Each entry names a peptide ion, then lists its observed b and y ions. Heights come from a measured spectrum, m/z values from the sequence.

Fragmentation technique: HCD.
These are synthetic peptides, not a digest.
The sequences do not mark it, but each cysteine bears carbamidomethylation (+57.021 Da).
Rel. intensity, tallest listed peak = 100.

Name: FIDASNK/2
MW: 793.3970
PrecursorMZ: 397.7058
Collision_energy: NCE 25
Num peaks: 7
147.11 3 y1
261.16 15 b2
348.19 7 y3
376.19 2 b3
419.22 14 y4
534.25 100 y5
647.34 20 y6

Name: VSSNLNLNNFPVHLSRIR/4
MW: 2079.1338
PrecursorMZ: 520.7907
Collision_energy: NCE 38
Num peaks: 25
175.12 21 y1
187.11 14 b2
288.20 4 y2
294.19 2 y7+++
322.71 1 y5++
326.54 4 y8+++
388.18 6 b4
391.24 26 y6++
440.78 10 y7++
489.30 100 y8++
501.27 6 b5
531.34 7 y4
562.84 26 y9++
615.31 6 b6
619.86 28 y10++
644.42 8 y5
676.88 37 y11++
728.39 2 b7
733.42 19 y12++
781.48 8 y6
790.44 22 y13++
846.99 6 y14++
880.55 2 y7
904.01 2 y15++
977.60 8 y8

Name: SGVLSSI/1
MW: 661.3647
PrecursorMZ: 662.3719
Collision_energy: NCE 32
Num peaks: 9
132.10 2 y1
145.06 2 b2
219.13 19 y2
244.13 100 b3
306.17 8 y3
357.21 17 b4
419.25 5 y4
444.25 10 b5
531.28 3 b6